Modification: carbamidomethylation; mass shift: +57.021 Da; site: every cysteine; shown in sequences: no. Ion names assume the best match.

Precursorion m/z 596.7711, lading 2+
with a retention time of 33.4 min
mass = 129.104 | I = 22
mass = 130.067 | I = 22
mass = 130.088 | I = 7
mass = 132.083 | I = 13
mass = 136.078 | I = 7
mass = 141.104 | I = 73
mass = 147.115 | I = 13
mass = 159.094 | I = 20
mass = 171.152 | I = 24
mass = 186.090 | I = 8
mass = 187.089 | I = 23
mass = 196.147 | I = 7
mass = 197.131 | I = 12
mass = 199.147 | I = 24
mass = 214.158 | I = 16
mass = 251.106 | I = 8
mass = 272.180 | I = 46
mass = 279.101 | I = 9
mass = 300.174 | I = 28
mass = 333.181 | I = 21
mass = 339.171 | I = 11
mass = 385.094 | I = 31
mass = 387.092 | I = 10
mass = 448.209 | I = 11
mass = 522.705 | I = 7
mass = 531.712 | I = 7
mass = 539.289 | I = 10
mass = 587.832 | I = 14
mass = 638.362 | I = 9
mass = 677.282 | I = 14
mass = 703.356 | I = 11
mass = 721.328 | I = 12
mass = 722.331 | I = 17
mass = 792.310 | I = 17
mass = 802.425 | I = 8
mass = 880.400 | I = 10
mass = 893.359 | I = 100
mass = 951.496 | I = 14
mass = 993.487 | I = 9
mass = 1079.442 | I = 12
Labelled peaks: 147.115 y1, 333.181 y3, 448.209 y4, 677.282 y6, 792.310 y7, 893.359 y8, 1079.442 y9, 300.174 b2, 129.104 y1-H2O, 130.088 y1-NH3, 531.712 y9-NH3++, 272.180 a2, 159.094 immonium W
Interpretation: LWTDNDDGEK - probable, 90%
Modifications: none
Calculated mass: 1191.5044 Da
Precursor error: +19.5 ppm
Matched intensity: 43%
Backbone bonds with an ion: 7 of 9
Species: Carnobacterium divergens
Neutral mass: 1191.528 Da

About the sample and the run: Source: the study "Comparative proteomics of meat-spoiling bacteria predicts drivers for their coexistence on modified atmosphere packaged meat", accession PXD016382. The sample: material: bacterial cells; medium: meat simulation medium; time: exponential growth phase. Peptides were generated by digestion with trypsin. MS instrument: Q Exactive HF-X | fragmentation: HCD.